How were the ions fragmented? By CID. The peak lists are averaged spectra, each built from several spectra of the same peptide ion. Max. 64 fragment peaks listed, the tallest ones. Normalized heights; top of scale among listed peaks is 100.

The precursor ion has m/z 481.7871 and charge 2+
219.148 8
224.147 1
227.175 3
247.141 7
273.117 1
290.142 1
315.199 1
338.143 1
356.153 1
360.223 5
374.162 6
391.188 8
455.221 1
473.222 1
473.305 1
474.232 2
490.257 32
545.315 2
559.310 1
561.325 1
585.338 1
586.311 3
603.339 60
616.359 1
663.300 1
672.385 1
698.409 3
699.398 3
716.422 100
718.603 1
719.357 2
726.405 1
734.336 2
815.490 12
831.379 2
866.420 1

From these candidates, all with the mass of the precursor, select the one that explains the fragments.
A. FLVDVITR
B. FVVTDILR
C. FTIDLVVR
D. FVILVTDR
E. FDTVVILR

Option: D; peptide: FVILVTDR.

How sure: confident
Ion assignments:
y2	290.142
y3	391.188
y4	490.257
y5	603.339
y6	716.422
y7	815.490
b2	247.141
b3	360.223
b4	473.305
y2-NH3	273.117
y3-NH3	374.162
y5-NH3	586.311
y6-H2O	698.409
y6-NH3	699.398
a2	219.148
IL internal	227.175